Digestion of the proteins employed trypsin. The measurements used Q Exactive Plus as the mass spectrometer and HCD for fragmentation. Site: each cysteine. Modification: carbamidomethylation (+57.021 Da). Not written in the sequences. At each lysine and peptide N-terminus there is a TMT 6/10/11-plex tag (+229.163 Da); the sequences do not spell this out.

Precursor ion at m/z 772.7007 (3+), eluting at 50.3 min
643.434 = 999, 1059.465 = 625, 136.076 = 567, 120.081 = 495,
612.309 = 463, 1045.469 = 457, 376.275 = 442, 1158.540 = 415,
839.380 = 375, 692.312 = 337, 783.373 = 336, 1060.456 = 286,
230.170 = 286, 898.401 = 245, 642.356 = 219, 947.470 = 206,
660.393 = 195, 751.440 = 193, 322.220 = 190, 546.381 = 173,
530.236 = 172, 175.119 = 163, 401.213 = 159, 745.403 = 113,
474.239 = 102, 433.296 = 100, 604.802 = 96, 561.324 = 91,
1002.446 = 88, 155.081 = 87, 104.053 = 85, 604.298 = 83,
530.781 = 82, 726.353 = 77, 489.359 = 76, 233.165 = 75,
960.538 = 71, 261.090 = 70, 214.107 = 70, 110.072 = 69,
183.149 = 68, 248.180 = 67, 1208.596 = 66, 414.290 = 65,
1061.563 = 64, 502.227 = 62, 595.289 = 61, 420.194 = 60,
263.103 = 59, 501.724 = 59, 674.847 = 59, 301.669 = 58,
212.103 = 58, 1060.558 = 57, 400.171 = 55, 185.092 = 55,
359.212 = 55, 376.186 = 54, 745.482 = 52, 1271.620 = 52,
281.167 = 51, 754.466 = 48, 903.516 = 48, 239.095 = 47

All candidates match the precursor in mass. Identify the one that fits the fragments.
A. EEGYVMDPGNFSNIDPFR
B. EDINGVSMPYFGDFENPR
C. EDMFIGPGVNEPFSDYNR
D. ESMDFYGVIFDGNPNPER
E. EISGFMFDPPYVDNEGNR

The answer is D, ESMDFYGVIFDGNPNPER. Totals of matched b and y ions: 2 for A, 3 for B, 4 for C, 14 for D and 2 for E.

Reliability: 99%
Annotated peaks: [(1059.465, "b7"), (136.076, "Imm-Y"), (120.081, "Imm-F"), (612.309, "y5"), (1045.469, "y9"), (1158.540, "b8"), (839.380, "b5"), (692.312, "b4"), (783.373, "y7"), (230.170, "intact tag"), (898.401, "y8"), (175.119, "y1"), (401.213, "y3"), (1002.446, "b6"), (104.053, "Imm-M"), (726.353, "y6"), (595.289, "y5-17"), (263.103, "int. DF"), (212.103, "int. NP"), (359.212, "b1"), (376.186, "int. IFD"), (1271.620, "b9")]